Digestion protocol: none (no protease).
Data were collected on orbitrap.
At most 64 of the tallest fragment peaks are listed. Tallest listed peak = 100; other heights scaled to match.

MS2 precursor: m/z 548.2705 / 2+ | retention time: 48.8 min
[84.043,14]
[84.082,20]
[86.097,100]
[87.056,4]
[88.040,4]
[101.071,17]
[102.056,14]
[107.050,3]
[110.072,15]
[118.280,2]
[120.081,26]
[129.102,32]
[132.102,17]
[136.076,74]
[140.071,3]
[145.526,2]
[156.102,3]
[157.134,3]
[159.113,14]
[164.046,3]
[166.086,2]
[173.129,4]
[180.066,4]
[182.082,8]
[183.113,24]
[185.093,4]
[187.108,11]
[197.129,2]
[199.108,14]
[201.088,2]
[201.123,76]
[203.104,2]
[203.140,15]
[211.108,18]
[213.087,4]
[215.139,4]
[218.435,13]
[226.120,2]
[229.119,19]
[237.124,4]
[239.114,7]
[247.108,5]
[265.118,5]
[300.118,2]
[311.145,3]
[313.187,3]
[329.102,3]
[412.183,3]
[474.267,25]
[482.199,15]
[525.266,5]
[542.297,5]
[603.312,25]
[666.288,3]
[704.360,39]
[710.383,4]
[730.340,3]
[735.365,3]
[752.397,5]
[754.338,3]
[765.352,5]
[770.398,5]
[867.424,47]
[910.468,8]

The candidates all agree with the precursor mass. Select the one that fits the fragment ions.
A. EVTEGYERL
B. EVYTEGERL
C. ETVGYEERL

B: EVYTEGERL.

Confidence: secure
Identified fragments: 86.10 [immonium L/I], 201.12 [a2], 136.08 [immonium Y], 867.42 [y7], 704.36 [y6], 603.31 [y5], 474.27 [y4], 229.12 [b2], 211.11 [b2-H2O], 132.10 [y1], 84.04 [immonium E-H2O], 102.06 [a1], 247.11 [int(YT-H2O)], 265.12 [int(YT)], 237.12 [int(YT-CO)]